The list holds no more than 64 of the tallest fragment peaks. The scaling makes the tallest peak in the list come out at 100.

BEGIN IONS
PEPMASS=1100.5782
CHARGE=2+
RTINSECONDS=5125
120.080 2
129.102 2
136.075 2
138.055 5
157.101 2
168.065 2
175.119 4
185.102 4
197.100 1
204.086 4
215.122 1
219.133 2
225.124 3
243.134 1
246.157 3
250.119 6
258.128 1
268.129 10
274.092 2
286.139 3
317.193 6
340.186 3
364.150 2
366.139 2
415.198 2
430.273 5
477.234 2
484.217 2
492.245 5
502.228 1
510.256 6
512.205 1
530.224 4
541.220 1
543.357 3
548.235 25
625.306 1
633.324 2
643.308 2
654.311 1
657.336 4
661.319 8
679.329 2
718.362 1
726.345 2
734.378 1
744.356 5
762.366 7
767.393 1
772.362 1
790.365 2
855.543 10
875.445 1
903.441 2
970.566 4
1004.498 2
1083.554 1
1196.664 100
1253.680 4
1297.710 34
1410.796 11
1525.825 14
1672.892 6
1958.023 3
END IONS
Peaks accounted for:
imm F 120.080
y1 175.119
b2-H2O 225.124
b2 243.134
y2 246.157
internal-PST-H2O 268.129
internal-PST 286.139
y3 317.193
b3 340.186
internal-TFD 364.150
y4 430.273
internal-TFDL 477.234
b5-H2O 510.256
y5 543.357
internal-PSTFD 548.235
internal-PEDAQL 654.311
internal-PSTFDL 661.319
a7 762.366
b7 790.365
y8 855.543
a8 875.445
b8 903.441
y9 970.566
b9 1004.498
y11 1196.664
y12 1297.710
y13 1410.796
y14 1525.825
y15 1672.892
y18 1958.023
Potential peptides:
1) [Acetyl]-SLPSTFDLTPEDAQLLLAAR, probability 99%
Mods: acetylation on the N-terminus; Monoisotopic mass: 2199.1423 Da; Bond coverage: 14 of 19; Order taken from the database: S1-L2, S4-T5, P10-E11, A13-L15

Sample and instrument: enzyme=trypsin.